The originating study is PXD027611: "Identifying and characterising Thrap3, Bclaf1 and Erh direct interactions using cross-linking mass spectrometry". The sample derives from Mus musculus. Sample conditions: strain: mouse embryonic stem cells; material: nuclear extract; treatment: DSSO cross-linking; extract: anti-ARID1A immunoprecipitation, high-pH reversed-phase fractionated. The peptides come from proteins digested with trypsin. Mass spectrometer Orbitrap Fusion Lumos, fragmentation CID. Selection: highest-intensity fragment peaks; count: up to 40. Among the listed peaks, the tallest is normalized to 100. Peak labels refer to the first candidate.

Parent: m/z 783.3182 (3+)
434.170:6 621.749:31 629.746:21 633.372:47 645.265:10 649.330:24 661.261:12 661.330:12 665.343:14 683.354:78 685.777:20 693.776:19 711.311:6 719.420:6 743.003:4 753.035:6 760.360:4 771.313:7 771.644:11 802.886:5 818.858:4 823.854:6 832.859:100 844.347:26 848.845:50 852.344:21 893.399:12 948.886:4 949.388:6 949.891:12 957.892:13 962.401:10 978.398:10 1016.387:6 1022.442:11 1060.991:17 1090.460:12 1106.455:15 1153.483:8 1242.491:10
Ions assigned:
629.75  y11++
693.78  y12++
852.34  y15++
957.89  y17++
434.17  b4
645.27  b6
962.40  b9
1090.46  b10
948.89  y17-H2O++
949.39  y17-H2O++ isotope
949.89  y17-H2O++ 2nd isotope
Top hit: NSMTPNPGYQPSM(ox)NTSDM(ox)MGR (long shot, 15%) / NSMTPNPGYQPSM(ox)NTSDMM(ox)GR (long shot, 10%) / NSMTPNPGYQPSMNTSDM(ox)M(ox)GR (long shot, 5%) / NSM(ox)TPNPGYQPSM(ox)NTSDMMGR (long shot, 5%)
Precursor neutral mass: 2346.933 Da